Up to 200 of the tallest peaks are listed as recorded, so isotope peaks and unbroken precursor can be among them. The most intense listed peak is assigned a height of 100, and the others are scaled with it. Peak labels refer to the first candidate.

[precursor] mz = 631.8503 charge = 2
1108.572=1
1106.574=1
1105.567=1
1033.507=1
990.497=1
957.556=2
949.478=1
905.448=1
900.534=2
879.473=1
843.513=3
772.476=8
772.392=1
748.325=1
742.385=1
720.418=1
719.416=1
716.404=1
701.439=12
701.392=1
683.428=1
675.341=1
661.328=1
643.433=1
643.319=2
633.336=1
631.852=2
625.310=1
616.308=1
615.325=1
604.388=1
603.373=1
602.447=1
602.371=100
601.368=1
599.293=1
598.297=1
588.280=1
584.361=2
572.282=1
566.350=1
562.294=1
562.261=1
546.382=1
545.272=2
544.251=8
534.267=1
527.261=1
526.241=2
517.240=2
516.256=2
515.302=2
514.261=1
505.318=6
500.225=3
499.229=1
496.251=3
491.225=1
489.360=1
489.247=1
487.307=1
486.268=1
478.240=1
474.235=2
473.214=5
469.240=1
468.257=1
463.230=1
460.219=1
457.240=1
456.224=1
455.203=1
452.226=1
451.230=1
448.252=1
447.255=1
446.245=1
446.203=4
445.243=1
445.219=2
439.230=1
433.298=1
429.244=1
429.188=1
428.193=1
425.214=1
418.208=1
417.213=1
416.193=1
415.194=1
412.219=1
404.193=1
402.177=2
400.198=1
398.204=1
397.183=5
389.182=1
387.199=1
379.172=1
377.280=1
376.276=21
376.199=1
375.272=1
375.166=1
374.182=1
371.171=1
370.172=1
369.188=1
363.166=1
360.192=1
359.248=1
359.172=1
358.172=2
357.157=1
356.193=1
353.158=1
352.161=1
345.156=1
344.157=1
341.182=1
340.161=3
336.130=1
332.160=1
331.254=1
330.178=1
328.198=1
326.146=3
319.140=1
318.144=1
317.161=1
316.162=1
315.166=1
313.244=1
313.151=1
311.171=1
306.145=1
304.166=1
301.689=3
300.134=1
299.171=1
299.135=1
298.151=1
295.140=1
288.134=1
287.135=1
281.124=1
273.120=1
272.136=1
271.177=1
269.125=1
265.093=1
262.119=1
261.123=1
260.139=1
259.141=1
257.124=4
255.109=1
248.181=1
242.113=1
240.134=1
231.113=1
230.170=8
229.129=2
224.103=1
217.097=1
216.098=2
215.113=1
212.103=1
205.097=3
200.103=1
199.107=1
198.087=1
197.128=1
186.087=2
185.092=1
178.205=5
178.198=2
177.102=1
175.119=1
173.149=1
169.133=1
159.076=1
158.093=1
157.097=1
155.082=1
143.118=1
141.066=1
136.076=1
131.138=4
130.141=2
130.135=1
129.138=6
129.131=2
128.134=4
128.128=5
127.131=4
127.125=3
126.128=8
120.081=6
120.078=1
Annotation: 376.28 is y1 +K[TMT6plex], 505.32 is y2 +E, 602.37 is y3 +P, 701.44 is y4 +V, 772.48 is y5 +A, 843.51 is y6 +A, 900.53 is y7 +G, 957.56 is y8 +G, 205.10 is b2 +FG, 306.15 is b3 +T, 363.17 is b4 +G, 491.23 is b6 +GA, 562.26 is b7 +A, 661.33 is b8 +V, 359.25 is y1-NH3, 487.31 is y2-H2O, 584.36 is y3-H2O, 683.43 is y4-H2O, 288.13 is b3-H2O, 402.18 is b5-H2O, 473.21 is b6-H2O, 544.25 is b7-H2O, 643.32 is b8-H2O, 177.10 is a2, 463.23 is a6, 534.27 is a7, 633.34 is a8, 631.85 is precursor^2, 141.07 is int. GT-H2O, 159.08 is int. GT, 169.13 is int. VP-CO, 186.09 is int. GGA, 197.13 is int. VP, 198.09 is int. GTG-H2O, 200.10 is int. GAA, 216.10 is int. GTG, 257.12 is int. GGAA, 273.12 is int. GTGG, 287.14 is int. TGGA, 299.17 is int. GAAV, 120.08 is F immonium, 230.17 is whole tag, 126.13 is reporter, 127.13 is reporter, 127.13 is reporter, 128.13 is reporter, 128.13 is reporter, 129.13 is reporter, 129.14 is reporter, 130.14 is reporter, 130.14 is reporter, 131.14 is reporter, 377.28 is y1 iso1, 603.37 is y3 iso1
Proposed peptide: FGTGGAAVPEK[TMT6plex] 99%
Modifications: a TMT 6/10/11-plex tag on K11
Chemical formula: C54[13C]4H92N13[15N]O17
Share of listed intensity explained: 66%
Bonds covered: 9 of 10
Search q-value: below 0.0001
Protein match: Elongin-A (Eloa, Q8CB77)
Residues: 682-692
Organism: Mus musculus
Neutral mass: 1261.686 Da
Order taken from the database: F1-G2

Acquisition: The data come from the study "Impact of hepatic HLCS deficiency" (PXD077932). The origin of the sample is Mus musculus. enzyme=trypsin. Setup: Orbitrap Fusion Lumos, HCD.